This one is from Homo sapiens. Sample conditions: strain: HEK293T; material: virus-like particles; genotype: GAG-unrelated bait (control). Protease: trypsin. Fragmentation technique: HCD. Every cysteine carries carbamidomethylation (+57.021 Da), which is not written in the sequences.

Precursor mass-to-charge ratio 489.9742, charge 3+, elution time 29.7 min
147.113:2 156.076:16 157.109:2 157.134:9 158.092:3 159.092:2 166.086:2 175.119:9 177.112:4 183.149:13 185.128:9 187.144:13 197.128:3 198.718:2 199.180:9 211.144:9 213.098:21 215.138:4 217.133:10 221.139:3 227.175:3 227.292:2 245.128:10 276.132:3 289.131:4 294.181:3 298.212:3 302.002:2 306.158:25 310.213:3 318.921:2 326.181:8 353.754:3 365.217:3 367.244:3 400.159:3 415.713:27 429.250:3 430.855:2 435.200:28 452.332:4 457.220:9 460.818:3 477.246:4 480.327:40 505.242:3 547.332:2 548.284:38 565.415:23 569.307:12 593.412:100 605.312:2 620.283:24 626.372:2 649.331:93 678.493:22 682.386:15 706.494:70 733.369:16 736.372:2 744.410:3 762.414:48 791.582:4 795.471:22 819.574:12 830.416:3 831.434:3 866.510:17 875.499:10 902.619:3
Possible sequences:
1. RPILIIITLEMR (0.99)
PTMs: none
Theoretical neutral mass: 1466.9007 Da
Mass error: +0.1 ppm
Bonds covered: 9 of 11
Measured neutral mass: 1466.901 Da
Labelled peaks: {"b5": 593.41, "y5": 649.33, "b6": 706.49, "y6": 762.41, "b4": 480.33, "y4": 548.28, "y3": 435.20, "y2": 306.16, "a5": 565.42, "internal IT-CO": 187.14, "internal PI-CO": 183.15, "b7": 819.57, "y7": 875.50, "internal PI": 211.14, "internal IL-CO": 199.18, "y1": 175.12, "y2-NH3": 289.13, "internal IT": 215.14, "a7": 791.58, "a4": 452.33, "b8++": 460.82, "b8-H2O": 902.62, "internal IL": 227.18, "y1-NH3": 158.09, "y7-H2O++": 429.25, "b3": 367.24, "y6-H2O": 744.41, "b6++": 353.75, "internal IT-H2O": 197.13, "y1-H2O": 157.11}